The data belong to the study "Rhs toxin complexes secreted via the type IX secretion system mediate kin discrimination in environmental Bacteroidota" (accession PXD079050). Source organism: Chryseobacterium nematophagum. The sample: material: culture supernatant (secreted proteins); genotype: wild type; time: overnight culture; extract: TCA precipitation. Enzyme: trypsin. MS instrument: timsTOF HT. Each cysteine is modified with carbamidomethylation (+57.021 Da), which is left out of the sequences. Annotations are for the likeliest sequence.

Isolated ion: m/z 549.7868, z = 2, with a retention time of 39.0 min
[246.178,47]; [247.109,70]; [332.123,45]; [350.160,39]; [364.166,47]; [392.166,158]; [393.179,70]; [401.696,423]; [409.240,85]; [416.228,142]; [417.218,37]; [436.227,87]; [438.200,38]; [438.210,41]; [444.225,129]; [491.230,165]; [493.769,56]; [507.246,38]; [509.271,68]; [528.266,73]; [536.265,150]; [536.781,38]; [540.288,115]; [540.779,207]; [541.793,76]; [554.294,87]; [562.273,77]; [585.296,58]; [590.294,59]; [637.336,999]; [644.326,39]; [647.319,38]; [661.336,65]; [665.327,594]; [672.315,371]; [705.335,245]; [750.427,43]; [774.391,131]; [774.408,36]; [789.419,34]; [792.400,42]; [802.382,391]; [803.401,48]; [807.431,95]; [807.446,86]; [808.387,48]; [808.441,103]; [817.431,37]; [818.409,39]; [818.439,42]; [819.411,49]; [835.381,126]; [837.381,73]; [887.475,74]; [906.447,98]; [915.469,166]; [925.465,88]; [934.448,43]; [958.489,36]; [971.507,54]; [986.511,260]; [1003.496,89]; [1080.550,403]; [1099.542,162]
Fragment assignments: 246.178 -> y2 +VK, 409.240 -> y3 +Y, 540.288 -> y4 +M, 637.336 -> y5 +P, 750.427 -> y6 +L, 807.446 -> y7 +G, 332.123 -> b3-NH3, 444.225 -> b4-H2O, 672.315 -> b6-H2O, 835.381 -> b7-H2O, 934.448 -> b8-H2O, 540.779 -> parent-H2O^2, 392.166 -> internal PMY, 491.230 -> internal PMYV
Peptide: QYGLPMYVK
Confidence in the match: very high, 99%
Mods: none | Molecular formula: C52H79N11O13S | Calculated mass: 1097.5580 Da | Error: +1.0 ppm | Intensity explained: 33% | Bonds covered: 6 of 8